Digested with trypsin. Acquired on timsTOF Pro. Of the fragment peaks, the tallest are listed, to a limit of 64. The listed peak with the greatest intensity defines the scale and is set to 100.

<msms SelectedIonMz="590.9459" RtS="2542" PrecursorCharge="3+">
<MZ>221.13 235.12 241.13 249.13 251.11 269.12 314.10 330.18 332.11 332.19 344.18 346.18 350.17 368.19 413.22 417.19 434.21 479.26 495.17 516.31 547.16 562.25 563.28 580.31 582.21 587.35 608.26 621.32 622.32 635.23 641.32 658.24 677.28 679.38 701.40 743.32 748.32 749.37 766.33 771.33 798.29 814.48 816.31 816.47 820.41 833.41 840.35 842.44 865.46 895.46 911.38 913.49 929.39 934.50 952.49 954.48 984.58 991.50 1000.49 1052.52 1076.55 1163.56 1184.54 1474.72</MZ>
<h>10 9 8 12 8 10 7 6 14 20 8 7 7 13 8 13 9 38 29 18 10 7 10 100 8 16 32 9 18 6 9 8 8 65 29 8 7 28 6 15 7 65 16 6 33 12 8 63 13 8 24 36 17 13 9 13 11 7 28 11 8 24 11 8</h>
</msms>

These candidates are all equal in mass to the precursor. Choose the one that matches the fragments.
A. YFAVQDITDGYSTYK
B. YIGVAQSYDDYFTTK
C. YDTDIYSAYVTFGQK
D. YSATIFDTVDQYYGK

Candidate C, YDTDIYSAYVTFGQK.

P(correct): 0.99
Annotation: 314.10 = internal-DTD-18 | 332.11 = internal-DTD | 332.19 = y3 | 479.26 = y4 | 495.17 = b4 | 563.28 = y5-17 | 580.31 = y5 | 608.26 = b5 | 679.38 = y6 | 743.32 = a6 | 771.33 = b6 | 840.35 = b7-18 | 842.44 = y7 | 895.46 = y8-18 | 911.38 = b8-18 | 913.49 = y8 | 929.39 = b8 | 1000.49 = y9 | 1163.56 = y10 | 1474.72 = y13-18